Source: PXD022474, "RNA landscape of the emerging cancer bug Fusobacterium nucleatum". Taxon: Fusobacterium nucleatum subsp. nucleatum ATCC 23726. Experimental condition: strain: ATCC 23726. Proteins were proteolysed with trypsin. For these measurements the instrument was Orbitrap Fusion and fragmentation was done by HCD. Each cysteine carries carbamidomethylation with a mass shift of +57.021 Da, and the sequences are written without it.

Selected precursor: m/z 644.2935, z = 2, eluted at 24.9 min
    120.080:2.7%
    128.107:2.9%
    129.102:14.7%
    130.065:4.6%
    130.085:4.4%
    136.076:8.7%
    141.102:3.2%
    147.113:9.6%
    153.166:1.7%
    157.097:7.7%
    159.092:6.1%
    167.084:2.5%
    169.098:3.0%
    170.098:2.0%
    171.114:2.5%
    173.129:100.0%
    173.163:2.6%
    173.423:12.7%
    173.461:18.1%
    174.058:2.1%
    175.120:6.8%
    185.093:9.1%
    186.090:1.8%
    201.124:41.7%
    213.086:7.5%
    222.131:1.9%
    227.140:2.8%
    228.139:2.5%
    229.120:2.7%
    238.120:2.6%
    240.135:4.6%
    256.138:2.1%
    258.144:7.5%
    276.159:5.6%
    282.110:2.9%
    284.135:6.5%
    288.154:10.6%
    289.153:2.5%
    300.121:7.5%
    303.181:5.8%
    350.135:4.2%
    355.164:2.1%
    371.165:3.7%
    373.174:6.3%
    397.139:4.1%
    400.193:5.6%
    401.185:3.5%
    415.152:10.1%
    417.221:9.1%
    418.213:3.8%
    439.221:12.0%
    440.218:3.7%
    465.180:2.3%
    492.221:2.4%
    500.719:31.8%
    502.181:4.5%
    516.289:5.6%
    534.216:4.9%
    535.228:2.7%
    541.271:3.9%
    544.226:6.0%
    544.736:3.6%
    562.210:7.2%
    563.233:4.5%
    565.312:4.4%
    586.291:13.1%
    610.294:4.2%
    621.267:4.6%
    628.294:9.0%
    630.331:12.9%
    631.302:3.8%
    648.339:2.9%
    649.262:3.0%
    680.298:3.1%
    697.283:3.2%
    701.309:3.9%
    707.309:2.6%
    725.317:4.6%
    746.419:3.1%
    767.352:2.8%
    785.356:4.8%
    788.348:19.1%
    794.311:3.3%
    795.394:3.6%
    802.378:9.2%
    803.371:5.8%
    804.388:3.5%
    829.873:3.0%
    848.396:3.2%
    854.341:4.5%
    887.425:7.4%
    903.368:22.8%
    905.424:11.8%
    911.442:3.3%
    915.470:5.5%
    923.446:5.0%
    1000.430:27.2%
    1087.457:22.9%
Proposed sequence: SISPDSDFYEK, probability 99%
PTMs: none
Chemical formula: C57H82N12O22
Mass error: +4.5 ppm
Explained intensity: 55%
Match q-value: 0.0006
From protein: Autotransporter beta-domain protein (HMPREF0397_1283, D5RDJ8)
Species: Fusobacterium nucleatum
Observed mass: 1286.572 Da
Residues the ladder does not order: S1-I2
Ion assignments: y(1) = 147.11 | y(2) = 276.16 | y(3) = 439.22 | y(4) = 586.29 | y(5) = 701.31 | y(6) = 788.35 | y(7) = 903.37 | y(8) = 1000.43 | y(8)++ = 500.72 | y(9) = 1087.46 | y(9)++ = 544.23 | b(2) = 201.12 | b(3) = 288.15 | y(1)-H2O = 129.10 | y(1)-NH3 = 130.09 | y(2)-H2O = 258.14 | y(9)-H2O++ = 535.23 | a(2) = 173.13 | internal SP-CO = 157.10 | internal SP = 185.09 | internal PD = 213.09 | internal SPD-H2O = 282.11 | internal SPD = 300.12 | internal SDF = 350.14 | immonium F = 120.08 | immonium Y = 136.08